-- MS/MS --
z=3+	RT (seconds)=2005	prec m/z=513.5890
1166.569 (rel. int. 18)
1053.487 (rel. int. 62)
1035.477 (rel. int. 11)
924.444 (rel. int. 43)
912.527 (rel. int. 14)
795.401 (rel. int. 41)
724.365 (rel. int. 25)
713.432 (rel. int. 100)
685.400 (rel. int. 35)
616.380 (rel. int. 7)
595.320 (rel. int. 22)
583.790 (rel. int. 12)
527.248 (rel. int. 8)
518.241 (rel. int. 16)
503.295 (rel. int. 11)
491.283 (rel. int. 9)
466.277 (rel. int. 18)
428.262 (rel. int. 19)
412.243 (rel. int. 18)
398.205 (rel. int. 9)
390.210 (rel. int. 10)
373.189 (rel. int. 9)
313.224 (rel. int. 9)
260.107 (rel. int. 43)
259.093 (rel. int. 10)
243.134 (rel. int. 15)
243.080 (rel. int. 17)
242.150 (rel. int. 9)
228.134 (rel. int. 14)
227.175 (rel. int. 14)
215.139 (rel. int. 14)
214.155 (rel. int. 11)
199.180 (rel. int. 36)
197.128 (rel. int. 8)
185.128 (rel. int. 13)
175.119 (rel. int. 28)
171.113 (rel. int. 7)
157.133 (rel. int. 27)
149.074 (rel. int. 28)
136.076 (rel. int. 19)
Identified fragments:
175.12 y1 +R
466.28 y3 +YK
595.32 y4 +E
724.37 y5 +E
795.40 y6 +A
398.21 y6^2
924.44 y7 +E
1053.49 y8 +E
527.25 y8^2
1166.57 y9 +I
583.79 y9^2
260.11 b2 +MQ
373.19 b3 +I
1035.48 y8-18
518.24 y8-18^2
243.08 b2-17
199.18 int(II-28)
214.16 int(QI-28)
215.14 int(IE-28)
227.18 int(II)
242.15 int(QI)
243.13 int(IE)
259.09 int(EE)
136.08 immonium Y
Call: MQIIEEAEEYKR
How sure: very strong, 99%
Chemical formula: C66H107N17O23S | Error: +0.3 ppm | Share of listed intensity explained: 61% | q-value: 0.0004 | Observed mass: 1537.745 Da

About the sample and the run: Proteins were proteolysed with trypsin. Acquired on Orbitrap Fusion with HCD.